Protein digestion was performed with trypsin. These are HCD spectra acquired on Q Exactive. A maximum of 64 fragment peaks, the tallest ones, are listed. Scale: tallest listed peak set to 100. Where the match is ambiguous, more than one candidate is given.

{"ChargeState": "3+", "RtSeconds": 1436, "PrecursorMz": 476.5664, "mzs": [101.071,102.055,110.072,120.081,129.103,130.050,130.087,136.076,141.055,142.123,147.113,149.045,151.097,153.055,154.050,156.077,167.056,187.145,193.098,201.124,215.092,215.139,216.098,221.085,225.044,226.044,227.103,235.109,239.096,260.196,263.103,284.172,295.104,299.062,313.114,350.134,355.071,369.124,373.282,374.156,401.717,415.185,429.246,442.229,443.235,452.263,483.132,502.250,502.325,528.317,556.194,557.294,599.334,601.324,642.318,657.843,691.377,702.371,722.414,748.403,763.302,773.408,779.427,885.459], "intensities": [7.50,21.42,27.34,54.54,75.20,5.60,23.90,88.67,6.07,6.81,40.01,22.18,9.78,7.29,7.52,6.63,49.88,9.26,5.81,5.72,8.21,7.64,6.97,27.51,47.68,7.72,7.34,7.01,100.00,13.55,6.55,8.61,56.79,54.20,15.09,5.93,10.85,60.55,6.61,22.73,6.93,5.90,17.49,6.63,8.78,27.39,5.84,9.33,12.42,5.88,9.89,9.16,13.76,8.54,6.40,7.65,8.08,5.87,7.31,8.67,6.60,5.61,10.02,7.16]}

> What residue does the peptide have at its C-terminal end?
The residue is lysine (K).

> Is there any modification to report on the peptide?
Yes. Modification entry: oxidation on M2.

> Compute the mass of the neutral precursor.
1426.677 Da, the result of (m/z minus 1.00728) times 3.

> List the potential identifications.
* SM[+15.9949]REEGGYEIIK (0.99)

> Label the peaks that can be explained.
y1 147.113, y2 260.196, y3 373.282, y3++ 187.145, y4 502.325, y6 722.414, y7 779.427, b7 763.302, y1-H2O 129.103, y1-NH3 130.087, b3-NH3 374.156, internal-GYE 350.134, immonium E 102.055, immonium Y 136.076

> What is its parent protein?
Glutamine synthetase cytosolic isozyme 1-1 (GLN1-1, Q56WN1, Arabidopsis thaliana), residues 256 to 267; the same sequence is also encoded elsewhere (other genes: 6).

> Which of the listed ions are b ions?
b7.

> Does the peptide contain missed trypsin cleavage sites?
The peptide has 1, after R3.